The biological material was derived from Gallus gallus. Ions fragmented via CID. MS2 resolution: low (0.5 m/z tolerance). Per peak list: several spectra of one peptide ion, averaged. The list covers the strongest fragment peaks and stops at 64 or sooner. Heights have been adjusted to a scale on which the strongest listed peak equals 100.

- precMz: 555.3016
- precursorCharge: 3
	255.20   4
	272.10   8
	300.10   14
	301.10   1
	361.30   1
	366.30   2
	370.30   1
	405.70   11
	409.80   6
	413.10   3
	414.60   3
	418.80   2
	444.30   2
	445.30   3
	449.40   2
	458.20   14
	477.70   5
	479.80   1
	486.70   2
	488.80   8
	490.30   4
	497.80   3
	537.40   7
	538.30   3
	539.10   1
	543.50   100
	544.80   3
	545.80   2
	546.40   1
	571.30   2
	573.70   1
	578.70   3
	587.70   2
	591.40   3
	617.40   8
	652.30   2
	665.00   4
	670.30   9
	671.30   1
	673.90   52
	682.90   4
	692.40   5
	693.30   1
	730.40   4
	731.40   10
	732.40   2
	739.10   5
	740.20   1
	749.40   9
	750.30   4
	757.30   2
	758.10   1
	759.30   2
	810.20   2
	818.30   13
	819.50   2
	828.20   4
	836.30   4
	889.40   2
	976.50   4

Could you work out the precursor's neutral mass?
1662.883 Da, where the mass equals 3 times (m/z − 1.00728).

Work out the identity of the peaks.
272.10 a2 | 300.10 b2 | 405.70 b8-H2O++ | 413.10 b3 | 458.20 b9++ | 477.70 b10-H2O++ | 490.30 y4 | 497.80 y10++ | 537.40 b11++ | 591.40 y5 | 670.30 b6 | 671.30 b6 isotope | 673.90 y14-H2O++ | 682.90 y14++ | 692.40 y6 | 693.30 y6 isotope | 731.40 y7-H2O | 732.40 y7-H2O isotope | 749.40 y7 | 750.30 y7 isotope | 757.30 b7 | 818.30 y8-H2O | 828.20 b8 | 836.30 y8 | 889.40 y9-H2O

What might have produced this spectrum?
WLLSAVSASGTTETLK (firm, 99%)

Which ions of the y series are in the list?
y4, y5, y6, y7, y8, y10 and y14.

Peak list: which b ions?
b2, b3, b6, b7, b8, b9 and b11.

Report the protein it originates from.
Vitellogenin-2 (VTG2, P02845), residues 364 to 379.

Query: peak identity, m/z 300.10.
m/z 300.10 corresponds to b2, i.e. the first 2 residues (WL), charge 1+.